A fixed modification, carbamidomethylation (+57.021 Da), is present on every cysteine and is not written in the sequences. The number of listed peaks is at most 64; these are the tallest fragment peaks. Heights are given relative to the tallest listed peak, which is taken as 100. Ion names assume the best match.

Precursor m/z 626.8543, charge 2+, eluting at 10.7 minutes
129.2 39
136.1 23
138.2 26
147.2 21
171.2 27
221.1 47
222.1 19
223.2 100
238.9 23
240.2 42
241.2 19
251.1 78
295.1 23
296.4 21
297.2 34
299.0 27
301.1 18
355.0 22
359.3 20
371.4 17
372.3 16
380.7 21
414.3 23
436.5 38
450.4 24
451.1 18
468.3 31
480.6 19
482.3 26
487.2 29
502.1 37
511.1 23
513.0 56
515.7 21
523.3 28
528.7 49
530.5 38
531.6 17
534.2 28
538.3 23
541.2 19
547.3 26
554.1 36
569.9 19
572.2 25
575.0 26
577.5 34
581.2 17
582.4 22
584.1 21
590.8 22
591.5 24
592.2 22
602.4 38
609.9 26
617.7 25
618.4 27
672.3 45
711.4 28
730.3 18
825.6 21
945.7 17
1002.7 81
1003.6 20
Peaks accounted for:
- 223.2: a2
- 1002.7: y10
- 251.1: b2
- 672.3: y6
- 502.1: y4 or y10 2+
- 617.7: prec-H2O 2+
- 147.2: y1
- 1003.6: y10 13C
- 581.2: b6
Possible sequences: {"HLSAGDVAVQKK": "90%"}
Modifications: none | Formula: C54H93N17O17 | Monoisotopic mass: 1251.6935 Da | Protein match: Polypeptide N-acetylgalactosaminyltransferase 10 (GALNT10, Q86SR1) | Location: 414-425 | Taxon: Homo sapiens | Residues the ladder does not order: H1-L2, S3-D6, V7-K11

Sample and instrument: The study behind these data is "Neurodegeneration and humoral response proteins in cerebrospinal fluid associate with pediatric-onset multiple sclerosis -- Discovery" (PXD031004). Sample organism: Homo sapiens. Sample details: material: cerebrospinal fluid; time: first demyelinating attack. Protein digestion was performed with trypsin. Spectra from Orbitrap Fusion. Fragment m/z values are accurate only to about 0.5.